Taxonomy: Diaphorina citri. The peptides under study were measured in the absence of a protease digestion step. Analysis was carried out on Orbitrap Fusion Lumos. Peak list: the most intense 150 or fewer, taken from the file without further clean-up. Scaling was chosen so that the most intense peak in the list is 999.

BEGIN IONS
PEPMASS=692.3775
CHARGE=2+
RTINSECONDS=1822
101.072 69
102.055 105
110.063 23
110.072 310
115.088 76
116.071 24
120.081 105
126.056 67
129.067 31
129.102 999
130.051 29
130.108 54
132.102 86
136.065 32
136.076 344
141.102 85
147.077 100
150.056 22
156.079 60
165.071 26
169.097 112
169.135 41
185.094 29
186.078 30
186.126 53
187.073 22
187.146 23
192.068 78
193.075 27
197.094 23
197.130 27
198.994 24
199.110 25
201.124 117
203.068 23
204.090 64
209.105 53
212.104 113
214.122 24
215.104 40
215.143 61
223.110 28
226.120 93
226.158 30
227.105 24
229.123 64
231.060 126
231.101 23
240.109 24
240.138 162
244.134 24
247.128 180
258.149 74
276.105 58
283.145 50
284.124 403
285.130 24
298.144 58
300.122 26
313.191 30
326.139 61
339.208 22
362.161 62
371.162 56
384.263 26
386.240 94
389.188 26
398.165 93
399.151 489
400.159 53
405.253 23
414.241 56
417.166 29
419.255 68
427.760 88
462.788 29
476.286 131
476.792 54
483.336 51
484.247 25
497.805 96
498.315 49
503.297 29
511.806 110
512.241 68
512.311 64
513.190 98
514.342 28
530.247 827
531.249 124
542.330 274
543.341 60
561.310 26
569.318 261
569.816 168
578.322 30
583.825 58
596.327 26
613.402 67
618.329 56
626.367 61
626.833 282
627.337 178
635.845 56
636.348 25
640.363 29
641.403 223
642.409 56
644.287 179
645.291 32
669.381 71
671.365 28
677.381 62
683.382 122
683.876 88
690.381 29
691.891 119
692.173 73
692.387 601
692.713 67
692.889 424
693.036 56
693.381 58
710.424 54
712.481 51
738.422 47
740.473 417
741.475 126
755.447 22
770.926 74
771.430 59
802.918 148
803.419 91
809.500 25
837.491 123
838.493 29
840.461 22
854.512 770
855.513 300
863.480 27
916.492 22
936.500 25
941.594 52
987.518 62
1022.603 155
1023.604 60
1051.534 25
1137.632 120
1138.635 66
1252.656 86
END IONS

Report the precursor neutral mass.
Take the m/z, subtract 1.00728, multiply what remains by 2, and you get 1382.740 Da.

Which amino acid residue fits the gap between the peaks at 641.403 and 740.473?
Delta = 99.070; match: valine (V) (residue mass 99.068).

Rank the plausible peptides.
KEKGVVVNPADDI - confident, 99%

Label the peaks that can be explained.
102.06: E immonium
132.10: y1
141.10: PA-28 internal
169.10: PA internal
186.13: KG internal
187.07: AD internal
203.07: DD-28 internal
212.10: NP internal
214.12: VN internal
229.12: y2-18
231.06: DD internal
240.14: b2-18
247.13: y2
258.15: b2
284.12: PAD internal
285.13: PAD internal M+1
313.19: VVN internal
362.16: y3
384.26: KGVV internal
386.24: b3
398.17: NPAD internal
399.15: PADD internal
427.76: b8(2+)
476.29: b9(2+)
476.79: b9(2+) M+1
503.30: b10-17(2+)
511.81: b10(2+)
512.24: y5-18
512.31: b10(2+) M+1
530.25: y5
531.25: y5 M+1
542.33: b5
569.32: b11(2+)
569.82: b11(2+) M+1
613.40: a6
626.83: b12(2+)
627.34: b12(2+) M+1
641.40: b6
642.41: b6 M+1
644.29: y6
645.29: y6 M+1
683.38: prec-18(2+)
740.47: b7
741.48: b7 M+1
837.49: b8-17
838.49: b8-17 M+1
854.51: b8
855.51: b8 M+1
1022.60: b10
1023.60: b10 M+1
1137.63: b11
1138.64: b11 M+1
1252.66: b12

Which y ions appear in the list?
y1, y2, y3, y5 and y6.

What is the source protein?
Uncharacterized protein LOC103513571 (LOC103513571, A0A1S3D8H4), residues 202 to 214.